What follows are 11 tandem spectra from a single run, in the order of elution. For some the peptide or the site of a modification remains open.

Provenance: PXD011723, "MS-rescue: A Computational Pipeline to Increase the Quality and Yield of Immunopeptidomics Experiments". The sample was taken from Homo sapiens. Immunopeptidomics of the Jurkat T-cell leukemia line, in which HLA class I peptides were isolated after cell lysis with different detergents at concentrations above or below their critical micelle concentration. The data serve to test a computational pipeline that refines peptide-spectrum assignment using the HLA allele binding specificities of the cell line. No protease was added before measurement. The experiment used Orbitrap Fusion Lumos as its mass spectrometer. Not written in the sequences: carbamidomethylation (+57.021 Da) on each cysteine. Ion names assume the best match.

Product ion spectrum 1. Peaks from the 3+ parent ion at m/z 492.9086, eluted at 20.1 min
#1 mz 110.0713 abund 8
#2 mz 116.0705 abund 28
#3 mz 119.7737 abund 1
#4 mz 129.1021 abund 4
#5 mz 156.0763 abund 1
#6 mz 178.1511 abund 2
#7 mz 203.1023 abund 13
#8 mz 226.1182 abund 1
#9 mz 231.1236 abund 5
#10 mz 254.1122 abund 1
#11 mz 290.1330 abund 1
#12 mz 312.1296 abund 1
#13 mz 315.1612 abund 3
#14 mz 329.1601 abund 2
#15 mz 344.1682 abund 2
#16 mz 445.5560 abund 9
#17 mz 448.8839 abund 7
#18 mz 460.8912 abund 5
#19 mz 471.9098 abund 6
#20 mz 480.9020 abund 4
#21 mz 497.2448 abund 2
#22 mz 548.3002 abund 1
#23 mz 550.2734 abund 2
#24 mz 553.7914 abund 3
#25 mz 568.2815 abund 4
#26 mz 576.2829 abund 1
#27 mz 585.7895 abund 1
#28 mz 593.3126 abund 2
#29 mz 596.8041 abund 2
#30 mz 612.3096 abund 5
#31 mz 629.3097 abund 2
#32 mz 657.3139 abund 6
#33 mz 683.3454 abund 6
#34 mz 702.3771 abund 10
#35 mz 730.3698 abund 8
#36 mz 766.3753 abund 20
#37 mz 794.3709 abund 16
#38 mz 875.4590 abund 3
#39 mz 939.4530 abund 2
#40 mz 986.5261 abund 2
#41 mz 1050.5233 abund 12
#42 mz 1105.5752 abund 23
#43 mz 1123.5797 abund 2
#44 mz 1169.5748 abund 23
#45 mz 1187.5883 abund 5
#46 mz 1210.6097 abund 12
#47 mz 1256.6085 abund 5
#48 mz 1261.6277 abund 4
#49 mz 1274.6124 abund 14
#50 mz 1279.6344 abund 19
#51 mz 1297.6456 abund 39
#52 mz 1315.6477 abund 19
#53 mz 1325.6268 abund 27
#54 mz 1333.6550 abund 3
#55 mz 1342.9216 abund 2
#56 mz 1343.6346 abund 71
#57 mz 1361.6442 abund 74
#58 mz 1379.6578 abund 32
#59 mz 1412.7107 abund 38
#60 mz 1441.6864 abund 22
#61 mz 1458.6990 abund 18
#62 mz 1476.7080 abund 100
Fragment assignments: 116.0705 y1 +P, 203.1023 y2 +S, 290.1330 y3 +S, 612.3096 y6 +GKH, 683.3454 y7 +A, 1379.6578 y13, 226.1182 b2 +PQ, 657.3139 b6, 329.1601 b6(2+), 794.3709 b7 +H, 1050.5233 b10 +AGK, 1187.5883 b11 +H, 1274.6124 b12 +S, 1361.6442 b13 +S, 593.3126 b6-64, 730.3698 b7-64, 986.5261 b10-64, 1123.5797 b11-64, 1169.5748 b11-18, 1210.6097 b12-64, 1256.6085 b12-18, 1297.6456 b13-64, 1343.6346 b13-18, 766.3753 a7, 1333.6550 a13, 1476.7080 precursor, 312.1296 internal HSS, 110.0713 Imm-H
Peptide candidates:
- PQRM[Oxidation]GAHAGKHSSP [98%]
PTMs: oxidation on M4
Bonds covered: 9 of 13
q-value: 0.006
Protein match: Pre-mRNA-splicing factor RBM22 (RBM22, Q9NW64)

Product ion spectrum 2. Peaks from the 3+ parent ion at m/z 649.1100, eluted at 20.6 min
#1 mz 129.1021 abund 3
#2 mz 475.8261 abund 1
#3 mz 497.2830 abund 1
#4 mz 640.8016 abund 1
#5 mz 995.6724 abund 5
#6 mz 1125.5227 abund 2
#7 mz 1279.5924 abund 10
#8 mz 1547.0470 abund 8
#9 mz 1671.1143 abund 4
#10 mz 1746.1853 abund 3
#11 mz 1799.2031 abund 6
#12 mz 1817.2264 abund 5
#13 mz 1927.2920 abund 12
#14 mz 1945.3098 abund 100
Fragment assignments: 995.6724 y9, 1547.0470 y14, 1746.1853 y16 +AK, 1817.2264 y17 +A, 475.8261 b9(2+), 1671.1143 b16, 1799.2031 b17 +K, 129.1021 y1-18, 1945.3098 precursor
Peptide candidates:
- KAAKPKVVKPKKAAPKKK [90%]
PTMs: none
Bonds covered: 6 of 17
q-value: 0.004
Protein match: Histone H1.2 (H1-2, P16403)

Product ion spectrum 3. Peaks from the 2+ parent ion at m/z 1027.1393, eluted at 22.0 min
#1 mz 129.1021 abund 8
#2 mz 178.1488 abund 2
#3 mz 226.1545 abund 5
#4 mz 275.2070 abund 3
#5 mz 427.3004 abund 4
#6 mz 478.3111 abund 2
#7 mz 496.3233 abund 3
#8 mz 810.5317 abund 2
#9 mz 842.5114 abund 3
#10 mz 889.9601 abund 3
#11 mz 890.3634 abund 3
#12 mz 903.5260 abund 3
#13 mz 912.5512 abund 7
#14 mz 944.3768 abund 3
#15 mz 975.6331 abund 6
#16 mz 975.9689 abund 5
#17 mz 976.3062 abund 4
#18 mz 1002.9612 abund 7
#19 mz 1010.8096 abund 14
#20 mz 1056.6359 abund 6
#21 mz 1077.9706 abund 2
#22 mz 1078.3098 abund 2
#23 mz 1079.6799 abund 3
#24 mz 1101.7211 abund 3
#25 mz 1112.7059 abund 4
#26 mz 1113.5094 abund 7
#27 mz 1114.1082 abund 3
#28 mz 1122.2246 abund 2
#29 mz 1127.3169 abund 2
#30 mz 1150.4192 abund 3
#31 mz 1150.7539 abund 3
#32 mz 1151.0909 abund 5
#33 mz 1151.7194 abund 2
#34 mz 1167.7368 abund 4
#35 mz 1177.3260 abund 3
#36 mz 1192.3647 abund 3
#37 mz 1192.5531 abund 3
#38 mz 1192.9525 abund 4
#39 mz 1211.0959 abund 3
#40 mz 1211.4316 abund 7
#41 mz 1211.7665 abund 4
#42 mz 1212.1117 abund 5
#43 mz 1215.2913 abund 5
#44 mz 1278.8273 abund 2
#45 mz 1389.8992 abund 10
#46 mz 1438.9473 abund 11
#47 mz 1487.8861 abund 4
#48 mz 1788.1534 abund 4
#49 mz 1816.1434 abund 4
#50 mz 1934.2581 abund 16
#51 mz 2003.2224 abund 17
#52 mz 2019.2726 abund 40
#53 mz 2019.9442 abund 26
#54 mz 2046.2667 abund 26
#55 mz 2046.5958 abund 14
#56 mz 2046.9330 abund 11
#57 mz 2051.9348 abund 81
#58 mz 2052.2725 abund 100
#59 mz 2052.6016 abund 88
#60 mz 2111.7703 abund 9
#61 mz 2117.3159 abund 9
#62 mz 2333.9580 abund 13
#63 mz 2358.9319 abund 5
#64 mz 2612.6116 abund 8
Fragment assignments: nothing assigned
Peptide candidates: no confident match

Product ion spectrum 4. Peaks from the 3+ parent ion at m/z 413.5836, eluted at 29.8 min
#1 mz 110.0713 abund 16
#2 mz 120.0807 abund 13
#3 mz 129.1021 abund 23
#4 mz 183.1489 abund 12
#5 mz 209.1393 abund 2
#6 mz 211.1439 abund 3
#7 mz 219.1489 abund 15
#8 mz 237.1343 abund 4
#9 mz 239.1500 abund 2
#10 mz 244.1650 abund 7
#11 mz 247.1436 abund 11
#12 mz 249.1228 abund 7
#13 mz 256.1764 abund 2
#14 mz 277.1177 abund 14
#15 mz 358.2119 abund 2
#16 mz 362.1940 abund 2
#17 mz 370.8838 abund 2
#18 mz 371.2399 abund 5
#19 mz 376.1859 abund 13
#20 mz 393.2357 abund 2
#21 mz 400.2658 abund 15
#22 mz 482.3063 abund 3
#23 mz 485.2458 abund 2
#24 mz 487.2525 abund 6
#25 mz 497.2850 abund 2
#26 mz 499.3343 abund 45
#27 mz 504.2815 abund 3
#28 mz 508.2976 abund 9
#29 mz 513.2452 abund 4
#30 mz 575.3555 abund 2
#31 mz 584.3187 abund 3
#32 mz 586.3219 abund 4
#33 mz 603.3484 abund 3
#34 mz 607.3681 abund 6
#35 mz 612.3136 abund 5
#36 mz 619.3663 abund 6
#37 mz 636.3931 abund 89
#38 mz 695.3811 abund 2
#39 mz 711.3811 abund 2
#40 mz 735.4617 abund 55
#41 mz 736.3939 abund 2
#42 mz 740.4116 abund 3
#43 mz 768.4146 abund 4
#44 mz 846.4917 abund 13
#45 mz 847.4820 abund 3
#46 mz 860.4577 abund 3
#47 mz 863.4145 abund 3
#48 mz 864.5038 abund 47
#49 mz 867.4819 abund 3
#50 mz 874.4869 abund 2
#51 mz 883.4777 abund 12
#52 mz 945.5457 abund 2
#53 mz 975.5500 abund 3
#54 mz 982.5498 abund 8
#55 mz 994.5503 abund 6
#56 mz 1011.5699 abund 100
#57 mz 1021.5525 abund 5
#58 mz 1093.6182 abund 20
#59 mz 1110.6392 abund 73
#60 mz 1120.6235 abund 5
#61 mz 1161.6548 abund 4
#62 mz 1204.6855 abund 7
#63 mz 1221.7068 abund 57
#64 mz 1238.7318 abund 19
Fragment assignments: 244.1650 y2 +PK, 400.2658 y3 +R, 499.3343 y4 +V, 636.3931 y5 +H, 735.4617 y6 +V, 864.5038 y7 +E, 1011.5699 y8 +F, 1110.6392 y9 +V, 370.8838 y9(3+), 504.2815 b4, 603.3484 b5 +V, 740.4116 b6 +H, 129.1021 y1-18, 482.3063 y4-17, 619.3663 y5-17, 846.4917 y7-18, 847.4820 y7-17, 994.5503 y8-17, 497.2850 y8-18(2+), 1093.6182 y9-17, 211.1439 b2-17, 358.2119 b3-17, 487.2525 b4-17, 586.3219 b5-17, 362.1940 b6-17(2+), 575.3555 a5, 1238.7318 precursor, 209.1393 internal VH-28, 219.1489 internal VF-28, 237.1343 internal VH, 247.1436 internal VF, 249.1228 internal FE-28, 256.1764 internal VR, 277.1177 internal FE, 376.1859 internal VFE, 393.2357 internal HVR, 513.2452 internal FEVH, 110.0713 Imm-H, 120.0807 Imm-F
Peptide candidates:
- KVFEVHVRPK [99%]
PTMs: none
Bonds covered: 8 of 9
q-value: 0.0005
Protein match: Intercellular adhesion molecule 2 (ICAM2, P13598)

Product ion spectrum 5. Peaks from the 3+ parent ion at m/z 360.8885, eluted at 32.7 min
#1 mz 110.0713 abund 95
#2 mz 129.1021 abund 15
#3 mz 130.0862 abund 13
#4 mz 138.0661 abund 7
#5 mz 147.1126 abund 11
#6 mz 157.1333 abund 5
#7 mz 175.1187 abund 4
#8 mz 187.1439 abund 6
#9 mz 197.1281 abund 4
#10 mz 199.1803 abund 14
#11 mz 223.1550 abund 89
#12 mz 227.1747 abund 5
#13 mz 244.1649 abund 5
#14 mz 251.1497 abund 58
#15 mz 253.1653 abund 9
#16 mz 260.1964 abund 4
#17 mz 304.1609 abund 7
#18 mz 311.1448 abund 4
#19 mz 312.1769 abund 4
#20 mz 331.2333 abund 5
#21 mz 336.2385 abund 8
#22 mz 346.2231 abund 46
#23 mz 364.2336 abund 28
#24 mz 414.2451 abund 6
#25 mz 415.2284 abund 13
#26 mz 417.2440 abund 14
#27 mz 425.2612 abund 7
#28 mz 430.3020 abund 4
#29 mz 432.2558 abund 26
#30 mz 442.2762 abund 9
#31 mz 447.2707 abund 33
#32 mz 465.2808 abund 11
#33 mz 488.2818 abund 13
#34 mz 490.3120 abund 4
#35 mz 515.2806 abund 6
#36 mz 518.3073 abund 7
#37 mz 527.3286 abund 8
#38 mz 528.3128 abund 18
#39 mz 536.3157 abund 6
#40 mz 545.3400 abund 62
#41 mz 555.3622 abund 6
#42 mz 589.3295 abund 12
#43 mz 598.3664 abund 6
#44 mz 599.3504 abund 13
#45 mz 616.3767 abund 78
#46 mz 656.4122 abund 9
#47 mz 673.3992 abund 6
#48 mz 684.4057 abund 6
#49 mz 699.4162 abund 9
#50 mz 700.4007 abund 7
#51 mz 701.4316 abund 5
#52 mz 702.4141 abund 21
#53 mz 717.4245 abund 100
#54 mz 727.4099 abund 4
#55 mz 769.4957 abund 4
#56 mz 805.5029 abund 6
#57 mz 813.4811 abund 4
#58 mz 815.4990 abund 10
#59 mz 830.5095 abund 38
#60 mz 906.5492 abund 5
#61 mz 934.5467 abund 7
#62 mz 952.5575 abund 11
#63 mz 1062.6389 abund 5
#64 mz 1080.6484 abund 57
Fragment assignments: 147.1126 y1 +K, 432.2558 y3 +RE, 545.3400 y4 +L, 616.3767 y5 +A, 717.4245 y6 +T, 830.5095 y7 +L, 251.1497 b2 +HI, 364.2336 b3 +L, 465.2808 b4 +T, 536.3157 b5 +A, 805.5029 b7 +LR, 934.5467 b8 +E, 129.1021 y1-18, 130.0862 y1-17, 414.2451 y3-18, 415.2284 y3-17, 527.3286 y4-18, 528.3128 y4-17, 598.3664 y5-18, 599.3504 y5-17, 699.4162 y6-18, 700.4007 y6-17, 813.4811 y7-17, 346.2231 b3-18, 447.2707 b4-18, 518.3073 b5-18, 223.1550 a2, 336.2385 a3, 906.5492 a8, 1080.6484 precursor, 199.1803 internal IL-28, 227.1747 internal IL, 442.2762 internal TALR, 110.0713 Imm-H
Peptide candidates:
- HILTALREK [99%]
PTMs: none
Bonds covered: 7 of 8
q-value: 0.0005
Protein match: DNA fragmentation factor subunit alpha (DFFA, O00273)

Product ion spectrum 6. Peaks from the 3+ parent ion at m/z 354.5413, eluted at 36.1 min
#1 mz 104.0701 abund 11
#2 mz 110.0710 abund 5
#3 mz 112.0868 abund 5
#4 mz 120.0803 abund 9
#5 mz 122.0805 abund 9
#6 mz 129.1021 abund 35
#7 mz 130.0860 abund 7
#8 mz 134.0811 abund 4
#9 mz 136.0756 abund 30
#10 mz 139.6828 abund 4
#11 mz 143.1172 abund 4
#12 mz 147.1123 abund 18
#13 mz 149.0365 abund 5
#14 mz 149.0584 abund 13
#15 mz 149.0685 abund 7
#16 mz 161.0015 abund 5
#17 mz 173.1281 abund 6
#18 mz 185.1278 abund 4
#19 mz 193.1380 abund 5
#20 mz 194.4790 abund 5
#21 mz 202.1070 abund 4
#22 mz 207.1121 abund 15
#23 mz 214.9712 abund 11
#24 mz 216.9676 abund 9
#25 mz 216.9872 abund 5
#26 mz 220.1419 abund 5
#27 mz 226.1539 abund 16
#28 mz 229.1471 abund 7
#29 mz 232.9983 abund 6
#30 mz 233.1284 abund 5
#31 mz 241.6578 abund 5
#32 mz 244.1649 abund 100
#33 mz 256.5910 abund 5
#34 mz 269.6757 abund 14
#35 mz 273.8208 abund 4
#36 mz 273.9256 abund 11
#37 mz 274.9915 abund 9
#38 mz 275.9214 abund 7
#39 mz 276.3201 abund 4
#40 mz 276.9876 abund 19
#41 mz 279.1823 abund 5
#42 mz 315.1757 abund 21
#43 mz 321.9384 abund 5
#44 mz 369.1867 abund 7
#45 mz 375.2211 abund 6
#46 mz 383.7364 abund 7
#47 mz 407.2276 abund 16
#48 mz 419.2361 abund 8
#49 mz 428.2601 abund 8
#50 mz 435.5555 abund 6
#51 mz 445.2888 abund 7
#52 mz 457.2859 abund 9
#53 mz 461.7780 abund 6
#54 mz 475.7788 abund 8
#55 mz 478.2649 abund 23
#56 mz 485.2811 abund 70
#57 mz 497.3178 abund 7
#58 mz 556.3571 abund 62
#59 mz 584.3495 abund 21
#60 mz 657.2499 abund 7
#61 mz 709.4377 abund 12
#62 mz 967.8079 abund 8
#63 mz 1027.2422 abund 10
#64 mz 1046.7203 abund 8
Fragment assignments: 147.1123 y1 +K, 244.1649 y2 +P, 407.2276 y3 +Y, 478.2649 y4 +A, 315.1757 b3 +GTR, 428.2601 b4 +L, 485.2811 b5 +G, 584.3495 b6 +V, 129.1021 y1-18, 130.0860 y1-17, 226.1539 y2-18, 457.2859 a5, 556.3571 a6, 112.0868 Imm-R-17, 136.0756 Imm-Y
Peptide candidates:
- GTRLGVAYPK [99%]
PTMs: none
Bonds covered: 7 of 9
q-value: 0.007
Protein match: UDP-N-acetylhexosamine pyrophosphorylase (UAP1, Q16222)

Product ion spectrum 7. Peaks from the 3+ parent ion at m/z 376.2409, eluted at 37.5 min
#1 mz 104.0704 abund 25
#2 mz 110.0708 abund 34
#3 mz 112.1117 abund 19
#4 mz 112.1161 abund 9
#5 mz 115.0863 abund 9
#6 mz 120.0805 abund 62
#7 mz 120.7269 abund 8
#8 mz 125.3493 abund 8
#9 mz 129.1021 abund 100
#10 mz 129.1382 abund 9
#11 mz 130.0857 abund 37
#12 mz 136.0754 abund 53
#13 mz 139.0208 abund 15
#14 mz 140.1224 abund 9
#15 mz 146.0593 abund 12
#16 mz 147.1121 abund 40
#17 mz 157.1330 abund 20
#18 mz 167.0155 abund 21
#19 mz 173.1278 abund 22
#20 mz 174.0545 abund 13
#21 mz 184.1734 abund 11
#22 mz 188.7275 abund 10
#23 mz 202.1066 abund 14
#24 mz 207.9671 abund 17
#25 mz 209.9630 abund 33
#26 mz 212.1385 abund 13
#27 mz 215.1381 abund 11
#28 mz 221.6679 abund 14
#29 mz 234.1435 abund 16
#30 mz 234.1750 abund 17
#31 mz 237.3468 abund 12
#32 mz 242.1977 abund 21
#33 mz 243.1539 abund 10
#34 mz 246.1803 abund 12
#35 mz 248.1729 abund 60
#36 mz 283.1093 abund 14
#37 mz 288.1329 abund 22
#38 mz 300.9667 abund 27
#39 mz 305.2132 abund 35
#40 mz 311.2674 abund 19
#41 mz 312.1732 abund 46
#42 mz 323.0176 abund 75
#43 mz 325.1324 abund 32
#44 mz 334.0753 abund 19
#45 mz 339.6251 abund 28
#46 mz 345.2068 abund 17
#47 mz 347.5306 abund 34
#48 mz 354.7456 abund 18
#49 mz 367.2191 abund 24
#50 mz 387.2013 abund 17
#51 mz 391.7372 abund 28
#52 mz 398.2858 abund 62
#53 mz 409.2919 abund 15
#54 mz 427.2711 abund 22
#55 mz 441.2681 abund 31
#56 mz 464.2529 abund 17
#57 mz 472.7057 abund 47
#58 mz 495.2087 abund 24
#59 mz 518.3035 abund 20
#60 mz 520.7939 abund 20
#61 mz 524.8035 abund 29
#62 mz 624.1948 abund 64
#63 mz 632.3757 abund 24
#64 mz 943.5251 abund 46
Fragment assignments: nothing assigned
Peptide candidates: no peptide assigned

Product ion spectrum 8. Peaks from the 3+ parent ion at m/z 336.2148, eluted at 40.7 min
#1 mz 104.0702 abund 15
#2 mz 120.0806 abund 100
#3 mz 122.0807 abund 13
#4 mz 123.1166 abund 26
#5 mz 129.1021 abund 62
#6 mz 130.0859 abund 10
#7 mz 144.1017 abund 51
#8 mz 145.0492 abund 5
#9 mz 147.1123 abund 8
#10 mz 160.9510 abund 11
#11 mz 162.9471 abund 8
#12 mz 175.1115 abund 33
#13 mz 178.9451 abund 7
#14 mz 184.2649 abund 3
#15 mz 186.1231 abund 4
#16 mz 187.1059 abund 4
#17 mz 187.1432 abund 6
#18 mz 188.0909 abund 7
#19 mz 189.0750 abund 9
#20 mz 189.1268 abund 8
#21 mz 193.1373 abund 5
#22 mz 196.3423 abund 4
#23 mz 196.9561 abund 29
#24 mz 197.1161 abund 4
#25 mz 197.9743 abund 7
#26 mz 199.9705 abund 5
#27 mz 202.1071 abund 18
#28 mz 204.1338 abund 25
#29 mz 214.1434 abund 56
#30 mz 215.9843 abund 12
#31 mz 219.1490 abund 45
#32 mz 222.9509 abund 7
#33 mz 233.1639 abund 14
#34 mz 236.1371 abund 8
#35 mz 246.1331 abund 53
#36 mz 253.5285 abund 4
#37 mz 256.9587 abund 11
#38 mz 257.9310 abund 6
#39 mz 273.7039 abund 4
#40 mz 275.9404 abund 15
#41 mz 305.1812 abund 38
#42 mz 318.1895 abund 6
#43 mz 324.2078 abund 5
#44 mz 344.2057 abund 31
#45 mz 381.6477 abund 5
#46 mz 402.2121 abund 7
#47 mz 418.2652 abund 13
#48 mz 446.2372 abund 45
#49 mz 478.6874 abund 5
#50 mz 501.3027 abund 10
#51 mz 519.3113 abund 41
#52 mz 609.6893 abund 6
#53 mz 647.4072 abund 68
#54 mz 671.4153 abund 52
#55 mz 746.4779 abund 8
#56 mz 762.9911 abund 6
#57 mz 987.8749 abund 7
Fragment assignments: 147.1123 y1 +K, 204.1338 y2 +G, 305.1812 y3 +T, 418.2652 y4 +L, 519.3113 y5 +T, 647.4072 y6 +K, 324.2078 y6(2+), 746.4779 y7 +V, 129.1021 y1-18, 130.0859 y1-17, 186.1231 y2-18, 187.1059 y2-17, 501.3027 y5-18, 233.1639 a2, 120.0806 Imm-F
Peptide candidates:
- IFVKTLTGK [99%]
PTMs: none
Bonds covered: 7 of 8
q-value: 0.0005

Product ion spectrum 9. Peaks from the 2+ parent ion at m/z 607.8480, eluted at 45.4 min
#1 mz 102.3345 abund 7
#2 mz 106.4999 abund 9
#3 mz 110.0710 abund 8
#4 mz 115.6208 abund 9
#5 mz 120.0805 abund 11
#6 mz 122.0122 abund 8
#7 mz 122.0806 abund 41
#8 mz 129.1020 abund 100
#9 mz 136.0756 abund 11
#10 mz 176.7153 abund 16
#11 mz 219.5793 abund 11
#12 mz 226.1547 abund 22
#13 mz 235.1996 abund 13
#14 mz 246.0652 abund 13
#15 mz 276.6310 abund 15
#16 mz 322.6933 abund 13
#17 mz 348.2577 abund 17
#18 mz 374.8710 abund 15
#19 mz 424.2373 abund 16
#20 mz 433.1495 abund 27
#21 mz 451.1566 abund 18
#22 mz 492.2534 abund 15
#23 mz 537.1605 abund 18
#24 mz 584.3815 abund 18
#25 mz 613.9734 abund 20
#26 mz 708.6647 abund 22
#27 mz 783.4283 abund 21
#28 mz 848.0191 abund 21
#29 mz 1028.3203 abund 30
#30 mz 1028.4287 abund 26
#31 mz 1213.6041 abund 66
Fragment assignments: nothing assigned
Peptide candidates: no reliable match

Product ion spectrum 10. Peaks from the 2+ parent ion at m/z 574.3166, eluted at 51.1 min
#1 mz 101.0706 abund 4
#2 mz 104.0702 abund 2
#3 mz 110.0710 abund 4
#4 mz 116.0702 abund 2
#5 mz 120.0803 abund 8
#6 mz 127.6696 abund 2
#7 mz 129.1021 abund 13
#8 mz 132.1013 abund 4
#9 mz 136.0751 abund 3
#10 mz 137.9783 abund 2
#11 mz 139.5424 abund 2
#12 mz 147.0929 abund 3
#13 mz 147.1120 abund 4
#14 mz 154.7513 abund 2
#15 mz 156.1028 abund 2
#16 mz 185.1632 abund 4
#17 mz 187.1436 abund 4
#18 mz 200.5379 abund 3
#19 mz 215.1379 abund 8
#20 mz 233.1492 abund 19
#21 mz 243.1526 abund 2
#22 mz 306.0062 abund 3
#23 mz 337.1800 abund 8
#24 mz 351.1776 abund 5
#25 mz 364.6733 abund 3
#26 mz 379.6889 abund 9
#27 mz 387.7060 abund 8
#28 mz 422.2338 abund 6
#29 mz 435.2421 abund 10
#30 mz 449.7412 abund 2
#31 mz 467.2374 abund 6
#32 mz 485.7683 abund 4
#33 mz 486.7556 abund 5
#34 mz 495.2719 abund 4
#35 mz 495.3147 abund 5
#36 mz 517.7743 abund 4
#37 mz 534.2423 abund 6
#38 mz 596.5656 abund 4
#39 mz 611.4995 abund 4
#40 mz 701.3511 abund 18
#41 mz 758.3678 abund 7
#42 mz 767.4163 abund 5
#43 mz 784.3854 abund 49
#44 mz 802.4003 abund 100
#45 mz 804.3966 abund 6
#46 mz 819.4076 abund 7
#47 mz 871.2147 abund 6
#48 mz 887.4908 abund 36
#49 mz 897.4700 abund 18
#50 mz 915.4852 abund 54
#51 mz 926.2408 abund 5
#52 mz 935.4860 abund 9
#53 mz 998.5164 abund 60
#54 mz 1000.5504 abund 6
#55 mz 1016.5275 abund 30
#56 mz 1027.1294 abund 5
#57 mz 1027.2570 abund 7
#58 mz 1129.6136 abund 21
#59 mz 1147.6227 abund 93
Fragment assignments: 132.1013 y1 +L, 233.1492 y2 +T, 1000.5504 y8, 467.2374 b3 +FYR, 701.3511 b5 +PH, 351.1776 b5(2+), 802.4003 b6 +T, 915.4852 b7 +I, 1016.5275 b8 +T, 215.1379 y2-18, 784.3854 b6-18, 897.4700 b7-18, 998.5164 b8-18, 887.4908 a7, 1147.6227 precursor, 110.0710 Imm-H, 120.0803 Imm-F, 136.0751 Imm-Y
Peptide candidates:
- FYRPHTITL [95%]
PTMs: none
Bonds covered: 6 of 8
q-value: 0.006
Protein match: Phosphatidylserine synthase 1 (PTDSS1, P48651)

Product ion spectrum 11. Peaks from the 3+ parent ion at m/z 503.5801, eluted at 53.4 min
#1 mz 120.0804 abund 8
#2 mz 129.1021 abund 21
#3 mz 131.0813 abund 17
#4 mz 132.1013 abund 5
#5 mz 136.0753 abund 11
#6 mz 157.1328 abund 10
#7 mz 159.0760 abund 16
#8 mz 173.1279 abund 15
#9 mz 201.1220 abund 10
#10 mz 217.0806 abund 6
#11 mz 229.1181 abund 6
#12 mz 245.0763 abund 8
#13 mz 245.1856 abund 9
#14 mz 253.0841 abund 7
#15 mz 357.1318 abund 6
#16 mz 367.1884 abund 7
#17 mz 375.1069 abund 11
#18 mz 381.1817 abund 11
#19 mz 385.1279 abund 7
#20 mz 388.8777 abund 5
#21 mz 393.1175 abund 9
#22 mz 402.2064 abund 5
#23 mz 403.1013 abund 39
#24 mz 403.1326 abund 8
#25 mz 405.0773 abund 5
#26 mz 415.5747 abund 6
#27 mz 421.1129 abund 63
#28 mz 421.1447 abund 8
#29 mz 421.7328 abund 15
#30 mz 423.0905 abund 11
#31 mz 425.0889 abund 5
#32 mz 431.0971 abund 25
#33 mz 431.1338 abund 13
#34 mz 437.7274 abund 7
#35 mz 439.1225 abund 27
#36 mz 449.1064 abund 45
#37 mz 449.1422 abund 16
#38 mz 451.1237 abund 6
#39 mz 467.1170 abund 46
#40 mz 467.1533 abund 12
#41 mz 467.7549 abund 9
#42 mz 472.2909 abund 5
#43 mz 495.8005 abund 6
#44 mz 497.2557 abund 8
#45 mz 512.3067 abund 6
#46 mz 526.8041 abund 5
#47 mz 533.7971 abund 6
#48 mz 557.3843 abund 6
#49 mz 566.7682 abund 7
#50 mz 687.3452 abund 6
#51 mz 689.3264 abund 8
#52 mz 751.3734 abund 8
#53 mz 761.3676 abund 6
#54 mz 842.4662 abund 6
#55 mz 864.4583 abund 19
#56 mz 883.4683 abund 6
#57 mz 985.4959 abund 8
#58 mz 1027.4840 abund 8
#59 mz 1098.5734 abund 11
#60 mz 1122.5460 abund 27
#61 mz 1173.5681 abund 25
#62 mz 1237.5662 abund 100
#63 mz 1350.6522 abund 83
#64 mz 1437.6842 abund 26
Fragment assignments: 253.0841 y2 +M[Oxidation]S, 381.1817 y3 +K, 751.3734 y6 +DRV, 864.4583 y7 +L, 497.2557 y8(2+) +E, 1122.5460 y9 +E, 1237.5662 y10 +D, 1350.6522 y11 +L, 1437.6842 y12 +S, 159.0760 b2 +AS, 367.1884 y6-18(2+), 1173.5681 y10-64, 131.0813 a2
Peptide candidates:
- ASLDEELDRVKM[Oxidation]S [99%]
PTMs: oxidation on M12
Bonds covered: 9 of 12
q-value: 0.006
Protein match: Stomatin-like protein 2, mitochondrial (STOML2, Q9UJZ1)